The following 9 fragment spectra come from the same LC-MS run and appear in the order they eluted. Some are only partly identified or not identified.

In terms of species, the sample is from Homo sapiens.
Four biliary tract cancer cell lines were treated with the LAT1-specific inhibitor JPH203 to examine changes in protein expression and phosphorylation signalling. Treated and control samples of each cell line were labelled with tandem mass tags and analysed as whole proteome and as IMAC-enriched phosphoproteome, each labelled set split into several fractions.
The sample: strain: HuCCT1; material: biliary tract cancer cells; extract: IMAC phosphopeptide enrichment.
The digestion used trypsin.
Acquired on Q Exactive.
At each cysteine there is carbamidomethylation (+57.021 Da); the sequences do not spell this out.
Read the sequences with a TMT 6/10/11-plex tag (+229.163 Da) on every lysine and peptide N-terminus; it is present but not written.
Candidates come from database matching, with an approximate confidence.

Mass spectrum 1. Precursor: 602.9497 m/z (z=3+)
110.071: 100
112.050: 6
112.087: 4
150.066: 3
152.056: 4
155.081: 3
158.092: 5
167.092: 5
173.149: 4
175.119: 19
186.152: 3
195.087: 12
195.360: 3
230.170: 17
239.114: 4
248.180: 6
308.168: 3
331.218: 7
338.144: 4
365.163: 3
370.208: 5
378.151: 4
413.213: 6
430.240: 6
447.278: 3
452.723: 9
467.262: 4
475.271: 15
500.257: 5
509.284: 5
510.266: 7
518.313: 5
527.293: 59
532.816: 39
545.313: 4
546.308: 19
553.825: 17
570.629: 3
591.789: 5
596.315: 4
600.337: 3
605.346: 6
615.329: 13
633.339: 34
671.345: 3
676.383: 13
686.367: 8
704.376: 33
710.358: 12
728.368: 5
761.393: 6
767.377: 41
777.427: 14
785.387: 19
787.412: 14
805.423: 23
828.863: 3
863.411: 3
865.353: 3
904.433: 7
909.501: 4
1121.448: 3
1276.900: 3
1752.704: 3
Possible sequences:
* TGSASATHGGGS(ph)PPGTR - 99%
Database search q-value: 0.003 | Peptide ends: one end was not made by the enzyme | Order not fixed by the main ion series: G2-S3, G10-S12, P14-T16
Peak annotations: y(1) at 175.119; y(4) at 430.240; y(5) at 527.293; y(9) at 865.353; b(1) at 331.218; b(3) at 475.271; b(4) at 546.308; b(5) at 633.339; b(6) at 704.376; b(7) at 805.423; b(9)++ at 500.257; y(1)-NH3 at 158.092; y(4)-NH3 at 413.213; y(5)-H2O at 509.284; y(5)-NH3 at 510.266; y(6)-H3PO4 at 596.315; y(8)-H3PO4 at 710.358; y(9)-H3PO4 at 767.377; y(10)-H3PO4 at 904.433; y(10)-H3PO4++ at 452.723; b(5)-H2O at 615.329; b(6)-H2O at 686.367; b(7)-H2O at 787.412; b(12)-H3PO4++ at 591.789; a(3) at 447.278; a(4) at 518.313; a(5) at 605.346; a(6) at 676.383; a(7) at 777.427; int. PG at 155.081; int. HG-CO at 167.092; int. HG at 195.087; int. TH at 239.114; immonium H at 110.071; immonium R-NH3 at 112.087; tag ion at 230.170

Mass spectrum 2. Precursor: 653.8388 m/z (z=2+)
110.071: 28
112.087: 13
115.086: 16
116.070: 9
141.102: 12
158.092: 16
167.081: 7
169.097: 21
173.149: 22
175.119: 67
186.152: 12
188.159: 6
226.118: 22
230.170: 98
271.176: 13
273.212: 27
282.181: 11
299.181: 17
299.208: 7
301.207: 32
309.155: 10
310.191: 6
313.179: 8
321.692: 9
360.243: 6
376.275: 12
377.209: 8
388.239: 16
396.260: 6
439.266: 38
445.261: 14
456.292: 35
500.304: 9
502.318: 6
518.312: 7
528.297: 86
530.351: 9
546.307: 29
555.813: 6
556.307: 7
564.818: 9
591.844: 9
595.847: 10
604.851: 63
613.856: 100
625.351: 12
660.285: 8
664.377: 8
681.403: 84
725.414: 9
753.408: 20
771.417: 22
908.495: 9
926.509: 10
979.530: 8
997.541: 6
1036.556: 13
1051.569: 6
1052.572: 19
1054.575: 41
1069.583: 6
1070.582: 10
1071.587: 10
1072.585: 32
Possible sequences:
* ASGT(ph)PQPALR - 99%
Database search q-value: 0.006 | Peptide ends: one end was not made by the enzyme | Order not fixed by the main ion series: P5-Q6, P7-L9
Peak annotations: y(1) at 175.119; y(4) at 456.292; y(6) at 681.403; b(1) at 301.207; b(2) at 388.239; b(3) at 445.261; y(1)-NH3 at 158.092; y(2)-NH3 at 271.176; y(4)-NH3 at 439.266; y(6)-NH3 at 664.377; y(9)-H3PO4 at 908.495; b(4)-H3PO4 at 528.297; b(5)-H3PO4 at 625.351; b(6)-H3PO4 at 753.408; a(1) at 273.212; a(2) at 360.243; parent-H3PO4++ at 604.851; int. PA-CO at 141.102; int. PA at 169.097; int. PQ at 226.118; int. PAL at 282.181; immonium R-NH3 at 112.087; tag ion at 230.170

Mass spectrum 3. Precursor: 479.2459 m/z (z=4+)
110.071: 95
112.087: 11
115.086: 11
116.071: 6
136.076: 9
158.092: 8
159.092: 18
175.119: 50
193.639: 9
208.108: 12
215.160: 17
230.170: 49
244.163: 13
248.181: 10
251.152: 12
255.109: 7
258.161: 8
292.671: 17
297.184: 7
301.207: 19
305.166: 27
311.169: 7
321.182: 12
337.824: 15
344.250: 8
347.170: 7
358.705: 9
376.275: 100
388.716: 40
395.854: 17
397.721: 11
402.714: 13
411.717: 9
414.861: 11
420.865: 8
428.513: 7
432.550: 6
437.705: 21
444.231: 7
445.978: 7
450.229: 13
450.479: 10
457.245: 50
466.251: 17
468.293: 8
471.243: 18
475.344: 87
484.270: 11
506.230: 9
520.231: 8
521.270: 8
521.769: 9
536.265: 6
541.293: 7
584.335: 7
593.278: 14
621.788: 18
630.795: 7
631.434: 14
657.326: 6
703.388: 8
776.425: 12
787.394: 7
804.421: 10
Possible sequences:
* RES(ph)GYHEN(deam)GVVK - 90%
Order not fixed by the main ion series: S3-H6, E7-N8, G9-V10
Peak annotations: y(1) at 376.275; y(2) at 475.344; y(4) at 631.434; b(1)++ at 193.639; b(2)++ at 258.161; b(6)++ at 520.231; b(8)+++ at 428.513; b(3)-H3PO4 at 584.335; b(3)-H3PO4++ at 292.671; b(4)-H3PO4++ at 321.182; b(5)-H3PO4 at 804.421; b(5)-H3PO4++ at 402.714; b(6)-H3PO4++ at 471.243; b(8)-H3PO4++ at 593.278; b(9)-H3PO4++ at 621.788; immonium H at 110.071; immonium R-NH3 at 112.087; immonium Y at 136.076; tag ion at 230.170

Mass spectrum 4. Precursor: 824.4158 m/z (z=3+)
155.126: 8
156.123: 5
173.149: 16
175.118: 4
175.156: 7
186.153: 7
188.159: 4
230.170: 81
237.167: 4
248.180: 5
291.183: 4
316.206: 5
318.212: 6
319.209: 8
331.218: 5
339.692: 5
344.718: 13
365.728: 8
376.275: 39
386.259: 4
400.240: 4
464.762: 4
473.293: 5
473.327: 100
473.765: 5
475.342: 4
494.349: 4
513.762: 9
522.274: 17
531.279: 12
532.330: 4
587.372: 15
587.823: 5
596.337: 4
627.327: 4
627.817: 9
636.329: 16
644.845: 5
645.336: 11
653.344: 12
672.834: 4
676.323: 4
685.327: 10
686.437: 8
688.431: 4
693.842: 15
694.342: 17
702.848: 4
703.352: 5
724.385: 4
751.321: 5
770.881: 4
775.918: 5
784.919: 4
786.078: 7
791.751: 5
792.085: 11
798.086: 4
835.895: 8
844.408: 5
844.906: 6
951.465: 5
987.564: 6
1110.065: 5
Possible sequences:
* TSRRSEDLDN(deam)AT(ph)EVNPK - 45%
* TSRRS(ph)EDLDNATEVNPK selected as M+1 - 35%
* TSRRSEDLDNAT(ph)EVNPK selected as M+1 - 10%
* another sequence or form - 10%
Peak annotations, assuming the first: y(1) at 376.275; y(2) at 473.327; y(2)++ at 237.167; y(3) at 587.372; y(4) at 686.437; y(15)+++ at 685.327; b(1) at 331.218; b(4)++ at 365.728; b(6)++ at 473.765; b(7)++ at 531.279; b(8)++ at 587.823; b(9)++ at 645.336; b(10)++ at 702.848; b(2)-H2O at 400.240; b(6)-H2O++ at 464.762; b(7)-H2O++ at 522.274; b(9)-H2O++ at 636.329; b(10)-H2O++ at 693.842; b(10)-NH3++ at 694.342; b(13)-H3PO4++ at 844.408; parent-H3PO4+++ at 791.751; tag ion at 230.170; b(10)++ iso1 at 703.352; parent-H3PO4+++ iso1 at 792.085; b(13)-H3PO4++ iso1 at 844.906

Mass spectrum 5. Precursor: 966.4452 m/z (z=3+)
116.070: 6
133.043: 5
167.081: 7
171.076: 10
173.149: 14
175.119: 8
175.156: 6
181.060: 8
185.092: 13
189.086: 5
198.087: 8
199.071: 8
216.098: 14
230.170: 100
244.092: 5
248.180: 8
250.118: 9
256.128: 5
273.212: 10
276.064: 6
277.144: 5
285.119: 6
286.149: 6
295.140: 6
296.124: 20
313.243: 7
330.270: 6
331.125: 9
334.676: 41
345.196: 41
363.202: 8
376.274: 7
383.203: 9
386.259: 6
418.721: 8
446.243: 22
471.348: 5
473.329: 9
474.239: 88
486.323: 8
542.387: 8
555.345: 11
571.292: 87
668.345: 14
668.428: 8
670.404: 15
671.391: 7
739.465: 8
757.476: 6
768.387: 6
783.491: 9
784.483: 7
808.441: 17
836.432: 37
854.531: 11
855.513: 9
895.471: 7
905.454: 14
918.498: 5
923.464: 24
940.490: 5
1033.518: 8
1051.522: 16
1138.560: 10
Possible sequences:
* DEPPPASQSTSQDCSQALKQS(ph)P selected as M+1 - 99%
Order not fixed by the main ion series: P5-A6, T10-L18, K19-S21
Peak annotations: y(1) at 116.070; y(4) at 768.387; b(1) at 345.196; b(2) at 474.239; b(3) at 571.292; b(4) at 668.345; b(6) at 836.432; b(7) at 923.464; b(8) at 1051.522; b(9) at 1138.560; y(2)-H3PO4 at 185.092; y(4)-H3PO4 at 670.404; y(5)-H3PO4 at 783.491; y(6)-H3PO4 at 854.531; b(7)-H2O at 905.454; b(8)-H2O at 1033.518; a(2) at 446.243; a(6) at 808.441; a(7) at 895.471; int. ST-H2O at 171.076; int. ST at 189.086; int. SQ-H2O at 198.087; int. SQ at 216.098; int. QD at 244.092; int. PAS at 256.128; int. DC at 276.064; int. SQD at 331.125; int. PPPA at 363.202; int. LK at 471.348; int. KQ at 486.323; int. ALK at 542.387; immonium C(cam) at 133.043; tag ion at 230.170

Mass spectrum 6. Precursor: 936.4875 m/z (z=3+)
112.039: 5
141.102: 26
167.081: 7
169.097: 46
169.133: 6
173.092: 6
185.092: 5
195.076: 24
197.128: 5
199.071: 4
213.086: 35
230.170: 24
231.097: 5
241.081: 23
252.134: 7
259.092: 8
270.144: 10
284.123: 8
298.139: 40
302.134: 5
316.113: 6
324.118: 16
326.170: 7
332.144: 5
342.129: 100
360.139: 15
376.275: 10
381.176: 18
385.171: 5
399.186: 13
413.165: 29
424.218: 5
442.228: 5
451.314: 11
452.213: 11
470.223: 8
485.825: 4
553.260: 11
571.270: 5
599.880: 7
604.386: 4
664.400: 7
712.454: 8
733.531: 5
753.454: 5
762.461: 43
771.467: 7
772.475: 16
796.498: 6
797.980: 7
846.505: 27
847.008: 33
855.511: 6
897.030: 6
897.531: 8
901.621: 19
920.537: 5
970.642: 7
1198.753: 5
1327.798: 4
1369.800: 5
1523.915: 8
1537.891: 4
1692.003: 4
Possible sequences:
* SMNYCETPKYQLDTQLK selected as M+1 - 25%
* SMN(deam)YCETPKYQLDTQLK - 15%
* another sequence or form - 60%
The 1 Da shift has two readings: isotope or deamidation.
Peak annotations, assuming the first: y(1) at 376.275; y(9)++ at 797.980; y(10) at 1692.003; y(10)++ at 846.505; y(11)++ at 897.030; tag ion at 230.170; y(10)++ iso1 at 847.008; y(11)++ iso1 at 897.531

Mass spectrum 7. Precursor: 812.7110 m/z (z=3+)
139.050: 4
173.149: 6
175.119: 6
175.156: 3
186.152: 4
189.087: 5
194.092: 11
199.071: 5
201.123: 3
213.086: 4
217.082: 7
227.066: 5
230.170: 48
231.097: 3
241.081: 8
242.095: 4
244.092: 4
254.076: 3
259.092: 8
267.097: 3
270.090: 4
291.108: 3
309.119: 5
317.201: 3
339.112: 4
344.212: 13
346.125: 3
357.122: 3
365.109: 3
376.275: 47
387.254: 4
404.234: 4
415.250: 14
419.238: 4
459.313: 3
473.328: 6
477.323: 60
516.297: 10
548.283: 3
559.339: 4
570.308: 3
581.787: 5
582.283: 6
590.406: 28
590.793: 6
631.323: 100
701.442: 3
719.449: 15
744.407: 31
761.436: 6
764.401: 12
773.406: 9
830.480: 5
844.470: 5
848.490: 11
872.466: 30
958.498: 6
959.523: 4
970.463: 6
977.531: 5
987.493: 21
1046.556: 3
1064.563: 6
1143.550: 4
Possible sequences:
* NATDLQN(deam)S(ph)SMSEEELTK - 90%
Order not fixed by the main ion series: S8-M10
Peak annotations: y(1) at 376.275; y(2) at 477.323; y(3) at 590.406; y(4) at 719.449; y(5) at 848.490; y(6) at 977.531; y(7) at 1064.563; b(1) at 344.212; b(2) at 415.250; b(3) at 516.297; b(4) at 631.323; b(5) at 744.407; b(6) at 872.466; b(7) at 987.493; y(2)-H2O at 459.313; y(4)-H2O at 701.442; y(5)-H2O at 830.480; y(6)-H2O at 959.523; y(7)-H2O at 1046.556; b(7)-NH3 at 970.463; b(9)-H3PO4 at 1143.550; a(2) at 387.254; a(6) at 844.470; int. TD-CO at 189.087; int. TD-H2O at 199.071; int. TD at 217.082; int. EE-CO at 231.097; int. EE-H2O at 241.081; int. QN(deam) at 244.092; int. EE at 259.092; int. SEE at 346.125; tag ion at 230.170

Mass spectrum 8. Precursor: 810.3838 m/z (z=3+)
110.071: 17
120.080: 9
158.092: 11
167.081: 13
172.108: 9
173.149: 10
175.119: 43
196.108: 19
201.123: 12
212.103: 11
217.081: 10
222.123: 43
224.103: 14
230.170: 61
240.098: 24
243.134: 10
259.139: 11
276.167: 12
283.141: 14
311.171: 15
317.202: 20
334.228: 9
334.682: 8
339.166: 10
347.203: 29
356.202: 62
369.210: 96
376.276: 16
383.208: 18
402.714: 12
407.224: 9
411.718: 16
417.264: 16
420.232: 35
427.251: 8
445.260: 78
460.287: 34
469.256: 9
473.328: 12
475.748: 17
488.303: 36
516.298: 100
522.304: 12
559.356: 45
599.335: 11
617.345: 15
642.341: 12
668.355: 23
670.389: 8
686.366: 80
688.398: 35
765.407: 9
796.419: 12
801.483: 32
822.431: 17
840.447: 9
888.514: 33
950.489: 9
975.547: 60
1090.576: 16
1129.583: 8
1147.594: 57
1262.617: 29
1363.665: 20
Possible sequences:
* SQATS(ph)PGQTNGDSSLEVLATR selected as M+1 - 75%
* SQATSPGQT(ph)N(deam)GDSSLEVLATR - 20%
Peak annotations, assuming the first: y(1) at 175.119; y(2) at 276.167; y(3) at 347.203; y(4) at 460.287; y(5) at 559.356; y(6) at 688.398; y(7) at 801.483; y(8) at 888.514; y(9) at 975.547; y(10) at 1090.576; y(11) at 1147.594; b(1) at 317.202; b(2) at 445.260; b(3) at 516.298; b(4) at 617.345; y(1)-NH3 at 158.092; y(2)-NH3 at 259.139; y(6)-H2O at 670.389; y(11)-H2O at 1129.583; b(2)-H2O at 427.251; b(4)-H2O at 599.335; b(5)-H3PO4 at 686.366; b(7)-H3PO4 at 840.447; a(2) at 417.264; a(3) at 488.303; int. SL at 201.123; int. LE at 243.134; int. PGQ at 283.141; tag ion at 230.170

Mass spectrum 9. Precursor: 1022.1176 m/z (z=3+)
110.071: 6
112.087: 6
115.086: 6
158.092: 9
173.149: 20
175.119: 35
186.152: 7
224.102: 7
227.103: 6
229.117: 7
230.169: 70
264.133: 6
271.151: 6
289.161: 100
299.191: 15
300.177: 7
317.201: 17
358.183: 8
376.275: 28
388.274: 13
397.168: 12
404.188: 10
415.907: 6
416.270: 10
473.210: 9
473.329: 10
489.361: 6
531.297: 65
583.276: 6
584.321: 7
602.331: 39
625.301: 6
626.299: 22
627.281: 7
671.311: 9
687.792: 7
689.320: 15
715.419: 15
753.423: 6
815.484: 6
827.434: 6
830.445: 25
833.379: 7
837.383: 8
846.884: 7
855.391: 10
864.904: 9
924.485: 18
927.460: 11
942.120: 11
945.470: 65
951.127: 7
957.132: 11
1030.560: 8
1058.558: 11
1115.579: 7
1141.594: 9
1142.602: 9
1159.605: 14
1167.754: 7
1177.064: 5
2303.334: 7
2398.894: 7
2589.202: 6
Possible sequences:
* SVDALDDLTPPS(ph)TAES(ph)GSRSPTSN(deam)GGR - 90%
Order not fixed by the main ion series: P10-S20, P21-S23
Peak annotations: y(1) at 175.119; y(3) at 289.161; y(4) at 404.188; y(7) at 689.320; b(1) at 317.201; b(2) at 416.270; b(3) at 531.297; b(4) at 602.331; b(5) at 715.419; b(6) at 830.445; b(7) at 945.470; b(8) at 1058.558; b(9) at 1159.605; y(1)-NH3 at 158.092; y(3)-H2O at 271.151; y(5)-H2O at 473.210; y(7)-H2O at 671.311; b(4)-H2O at 584.321; b(7)-H2O at 927.460; b(9)-H2O at 1141.594; a(2) at 388.274; a(8) at 1030.560; int. LD at 229.117; immonium R-NH3 at 112.087; tag ion at 230.169; b(9)-H2O iso1 at 1142.602